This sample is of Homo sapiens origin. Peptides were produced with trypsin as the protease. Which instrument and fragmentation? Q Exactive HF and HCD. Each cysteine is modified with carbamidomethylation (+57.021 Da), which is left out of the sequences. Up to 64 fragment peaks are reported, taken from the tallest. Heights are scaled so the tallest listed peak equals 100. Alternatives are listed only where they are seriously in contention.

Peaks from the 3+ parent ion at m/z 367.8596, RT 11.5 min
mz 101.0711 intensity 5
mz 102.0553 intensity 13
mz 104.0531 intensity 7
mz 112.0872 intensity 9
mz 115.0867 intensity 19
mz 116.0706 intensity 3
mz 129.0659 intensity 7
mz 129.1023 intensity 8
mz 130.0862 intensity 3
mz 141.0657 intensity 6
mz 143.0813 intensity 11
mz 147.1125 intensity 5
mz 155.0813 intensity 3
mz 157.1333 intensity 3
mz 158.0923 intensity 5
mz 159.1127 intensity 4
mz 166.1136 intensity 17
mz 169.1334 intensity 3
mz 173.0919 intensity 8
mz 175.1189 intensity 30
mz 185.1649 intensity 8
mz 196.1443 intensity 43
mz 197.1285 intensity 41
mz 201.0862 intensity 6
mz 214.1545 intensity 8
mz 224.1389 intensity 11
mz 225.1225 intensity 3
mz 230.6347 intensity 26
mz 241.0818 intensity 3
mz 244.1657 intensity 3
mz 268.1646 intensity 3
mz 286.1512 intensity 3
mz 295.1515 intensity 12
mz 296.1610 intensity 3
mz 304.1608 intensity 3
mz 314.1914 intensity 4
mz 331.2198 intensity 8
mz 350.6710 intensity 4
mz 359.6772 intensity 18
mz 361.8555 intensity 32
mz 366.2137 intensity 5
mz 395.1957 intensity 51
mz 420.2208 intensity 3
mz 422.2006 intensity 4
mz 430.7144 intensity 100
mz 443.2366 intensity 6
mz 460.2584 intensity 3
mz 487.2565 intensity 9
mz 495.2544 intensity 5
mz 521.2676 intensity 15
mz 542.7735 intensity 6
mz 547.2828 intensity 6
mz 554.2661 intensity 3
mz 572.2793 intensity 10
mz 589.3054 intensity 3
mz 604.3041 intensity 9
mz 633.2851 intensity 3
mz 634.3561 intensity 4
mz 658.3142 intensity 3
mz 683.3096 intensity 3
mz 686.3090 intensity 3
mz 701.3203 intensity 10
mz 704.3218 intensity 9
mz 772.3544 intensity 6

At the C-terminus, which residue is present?
Arginine [R].

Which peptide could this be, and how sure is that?
QLAAEEERR (prob. 99%)

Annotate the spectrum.
101.0711 is a1; 102.0553 is immonium E; 112.0872 is immonium R-NH3; 115.0867 is int(AA-CO); 143.0813 is int(AA); 158.0923 is y1-NH3; 166.1136 is y2^2+; 173.0919 is int(AE-CO); 175.1189 is y1; 201.0862 is int(AE); 214.1545 is a2; 224.1389 is b2-H2O; 225.1225 is b2-NH3; 230.6347 is y3^2+; 286.1512 is y4-H2O^2+; 296.1610 is b3-NH3; 314.1914 is y2-NH3; 331.2198 is y2; 350.6710 is y5-H2O^2+; 359.6772 is y5^2+; 361.8555 is parent-H2O^3+; 366.2137 is b4-H2O; 395.1957 is y6^2+; 422.2006 is y7-NH3^2+; 430.7144 is y7^2+; 443.2366 is y3-NH3; 460.2584 is y3; 487.2565 is y8^2+; 495.2544 is b5-H2O; 572.2793 is y4-NH3; 589.3054 is y4; 701.3203 is y5-NH3; 772.3544 is y6-NH3

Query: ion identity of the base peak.
mz=430.7144; ion=y7^2+; description=the last 7 residues (AAEEERR), charge 2+